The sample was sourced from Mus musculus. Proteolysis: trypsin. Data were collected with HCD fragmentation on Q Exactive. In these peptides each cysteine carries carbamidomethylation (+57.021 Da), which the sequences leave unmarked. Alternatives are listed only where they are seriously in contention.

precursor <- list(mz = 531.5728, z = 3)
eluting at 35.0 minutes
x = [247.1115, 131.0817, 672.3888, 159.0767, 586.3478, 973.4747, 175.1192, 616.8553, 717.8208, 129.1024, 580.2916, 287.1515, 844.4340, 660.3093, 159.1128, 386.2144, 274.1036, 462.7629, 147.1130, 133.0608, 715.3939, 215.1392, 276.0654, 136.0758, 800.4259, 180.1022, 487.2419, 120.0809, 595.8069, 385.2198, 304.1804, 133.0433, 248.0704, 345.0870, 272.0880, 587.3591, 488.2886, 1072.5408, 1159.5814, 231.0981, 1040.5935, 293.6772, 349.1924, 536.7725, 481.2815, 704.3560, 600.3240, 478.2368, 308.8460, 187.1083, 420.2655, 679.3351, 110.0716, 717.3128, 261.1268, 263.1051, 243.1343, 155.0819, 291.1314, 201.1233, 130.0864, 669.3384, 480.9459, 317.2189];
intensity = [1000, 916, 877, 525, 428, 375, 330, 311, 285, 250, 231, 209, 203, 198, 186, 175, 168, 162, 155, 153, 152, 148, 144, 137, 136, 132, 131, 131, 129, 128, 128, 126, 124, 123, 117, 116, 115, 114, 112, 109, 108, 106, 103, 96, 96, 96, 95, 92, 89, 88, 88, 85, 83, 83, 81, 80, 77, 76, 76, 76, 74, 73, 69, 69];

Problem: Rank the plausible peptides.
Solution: SADCSVEEEPWKR [very high]

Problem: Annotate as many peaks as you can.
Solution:
| m/z | ion |
|---|---|
| 131.0817 | a(2) |
| 159.0767 | b(2) |
| 586.3478 | y(4) |
| 973.4747 | y(7) |
| 175.1192 | y(1) |
| 717.8208 | y(11)^2 |
| 580.2916 | y(9)^2 |
| 844.4340 | y(6) |
| 660.3093 | y(10)^2 |
| 274.1036 | b(3) |
| 715.3939 | y(5) |
| 487.2419 | y(7)^2 |
| 133.0433 | immonium C(cam) |
| 1072.5408 | y(8) |
| 1159.5814 | y(9) |
| 293.6772 | y(4)^2 |
| 349.1924 | y(5)-H2O^2 |
| 536.7725 | y(8)^2 |
| 478.2368 | y(7)-H2O^2 |

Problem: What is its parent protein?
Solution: Excitatory amino acid transporter 2 (Slc1a2, P43006), residues 558 to 570.